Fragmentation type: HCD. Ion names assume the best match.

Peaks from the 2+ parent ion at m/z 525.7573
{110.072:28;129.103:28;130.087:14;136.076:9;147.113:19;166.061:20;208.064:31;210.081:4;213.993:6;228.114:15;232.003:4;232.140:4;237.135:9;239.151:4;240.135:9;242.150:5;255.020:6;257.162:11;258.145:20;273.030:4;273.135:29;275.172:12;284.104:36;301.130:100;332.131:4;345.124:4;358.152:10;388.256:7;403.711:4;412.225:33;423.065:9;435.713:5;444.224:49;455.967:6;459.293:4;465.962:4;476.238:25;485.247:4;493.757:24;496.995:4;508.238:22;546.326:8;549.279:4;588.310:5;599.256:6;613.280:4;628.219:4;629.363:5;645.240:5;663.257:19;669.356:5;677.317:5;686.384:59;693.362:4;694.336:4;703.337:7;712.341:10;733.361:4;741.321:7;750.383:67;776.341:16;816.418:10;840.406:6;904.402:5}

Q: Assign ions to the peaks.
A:
110.072 immonium H
129.103 y1-18
130.087 y1-17
136.076 immonium Y
147.113 y1
242.150 internal LQ
257.162 y2-18
258.145 y2-17
273.135 a2
275.172 y2
301.130 b2
332.131 b6(2+)
358.152 b3
388.256 y3
412.225 y8-64(2+)
435.713 y8-17(2+)
444.224 y8(2+)
459.293 y4
493.757 p-64(2+)
546.326 y5
599.256 b6-64
629.363 y6-64
645.240 b6-18
663.257 b6
686.384 y7-64
693.362 y6
712.341 b7-64
733.361 y7-17
750.383 y7
776.341 b7
840.406 b8-64
904.402 b8

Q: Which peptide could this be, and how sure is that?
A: YHGM(ox)SALQK 0.99

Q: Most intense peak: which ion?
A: The m/z 301.130 peak is b2, meaning the first 2 residues (YH), charge 1+.

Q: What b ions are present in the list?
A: b2, b3, b6, b7 and b8.